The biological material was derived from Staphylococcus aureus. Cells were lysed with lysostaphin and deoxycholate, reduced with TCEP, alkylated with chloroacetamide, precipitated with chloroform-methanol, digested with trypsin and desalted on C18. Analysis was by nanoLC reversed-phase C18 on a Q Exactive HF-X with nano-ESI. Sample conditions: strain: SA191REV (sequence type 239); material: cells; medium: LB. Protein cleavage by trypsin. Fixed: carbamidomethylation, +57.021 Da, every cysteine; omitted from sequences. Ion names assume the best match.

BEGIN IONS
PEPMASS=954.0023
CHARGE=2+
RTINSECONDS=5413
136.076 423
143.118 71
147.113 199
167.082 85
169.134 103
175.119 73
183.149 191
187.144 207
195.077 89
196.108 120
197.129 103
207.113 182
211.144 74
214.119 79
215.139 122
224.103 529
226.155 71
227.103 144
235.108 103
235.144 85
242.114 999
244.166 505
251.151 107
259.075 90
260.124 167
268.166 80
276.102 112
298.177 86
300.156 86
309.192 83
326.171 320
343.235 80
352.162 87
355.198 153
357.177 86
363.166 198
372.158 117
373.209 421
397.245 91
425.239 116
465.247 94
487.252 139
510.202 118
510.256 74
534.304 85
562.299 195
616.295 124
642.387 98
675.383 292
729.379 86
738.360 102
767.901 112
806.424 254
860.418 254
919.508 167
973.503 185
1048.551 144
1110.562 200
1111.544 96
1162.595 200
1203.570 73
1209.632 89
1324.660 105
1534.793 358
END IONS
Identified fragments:
147.113	y1 +K
487.252	y4 +NPE
616.295	y5 +E
729.379	y6 +I
860.418	y7 +M
973.503	y8 +L
1110.562	y9 +H
1209.632	y10 +V
1324.660	y11 +D
260.124	b3 +GTT
373.209	b4 +L
1534.793	b14
767.901	b14^2+
242.114	b3-H2O
355.198	b4-H2O
326.171	PID internal
352.162	DVH internal
357.177	IEN internal
425.239	PIDV internal
465.247	IDVH internal
562.299	PIDVH internal
675.383	PIDVHL internal
Top candidate: GTTLPIDVHLMIENPEK [98%]
Modifications: none
Molecular formula: C84H139N21O27S
Calculated mass: 1905.9870 Da
Bond coverage: 12 of 16
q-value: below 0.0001
Stretches of unproven order: G1-T3, P5-I6, P15-E16